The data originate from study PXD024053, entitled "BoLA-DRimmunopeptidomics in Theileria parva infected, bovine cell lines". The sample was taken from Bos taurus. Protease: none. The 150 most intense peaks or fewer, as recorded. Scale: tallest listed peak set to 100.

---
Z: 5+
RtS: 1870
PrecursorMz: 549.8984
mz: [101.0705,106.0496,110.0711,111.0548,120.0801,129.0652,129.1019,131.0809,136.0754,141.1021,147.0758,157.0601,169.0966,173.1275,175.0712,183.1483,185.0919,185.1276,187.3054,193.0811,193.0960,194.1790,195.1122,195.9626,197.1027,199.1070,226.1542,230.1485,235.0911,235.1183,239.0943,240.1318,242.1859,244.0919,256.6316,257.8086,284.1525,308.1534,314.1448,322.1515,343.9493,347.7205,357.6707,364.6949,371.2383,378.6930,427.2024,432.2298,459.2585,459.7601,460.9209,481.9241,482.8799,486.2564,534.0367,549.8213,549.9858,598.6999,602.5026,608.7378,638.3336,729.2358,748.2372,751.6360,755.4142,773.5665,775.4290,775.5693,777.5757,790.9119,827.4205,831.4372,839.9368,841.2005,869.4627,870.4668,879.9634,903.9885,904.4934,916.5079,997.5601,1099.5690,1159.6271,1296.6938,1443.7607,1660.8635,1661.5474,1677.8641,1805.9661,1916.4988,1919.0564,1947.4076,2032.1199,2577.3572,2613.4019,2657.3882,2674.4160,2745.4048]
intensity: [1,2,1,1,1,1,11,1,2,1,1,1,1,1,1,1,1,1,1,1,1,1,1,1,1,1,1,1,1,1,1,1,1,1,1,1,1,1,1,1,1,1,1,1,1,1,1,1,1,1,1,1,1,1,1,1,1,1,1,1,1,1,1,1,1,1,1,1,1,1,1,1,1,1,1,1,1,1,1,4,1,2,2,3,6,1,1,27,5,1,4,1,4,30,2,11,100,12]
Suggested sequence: APSRNGMILKPHFHKDWQRRVAT, fairly high, 90%
Modified residues: none | Formula: C122H193N41O30S | Precursor error: -0.1 ppm | Intensity explained: 77% | From protein: Large ribosomal subunit protein eL13 (RPL13, Q56JZ1) | Protein positions: 2-24 | Protein's organism: Bos taurus | Neutral mass: 2744.456 Da
Identified fragments: imm(Q) (101.0705), imm(H) (110.0711), imm(F) (120.0801), a2 (141.1021), b2 (169.0966), PS internal (185.0919), KP internal (226.1542), PH internal (235.1183), LK internal (242.1859), b7 2+ (357.6707), y11 3+ (481.9241), y12 2+ (790.9119), b8 (827.4205), y7 (916.5079), y9 (1159.6271), y10 (1296.6938), y11 (1443.7607), y13-NH3 (1660.8635), y13 (1677.8641), y14 (1805.9661), y15 (1919.0564), y16 (2032.1199), y21 (2577.3572), y22-NH3 (2657.3882), y22 (2674.4160)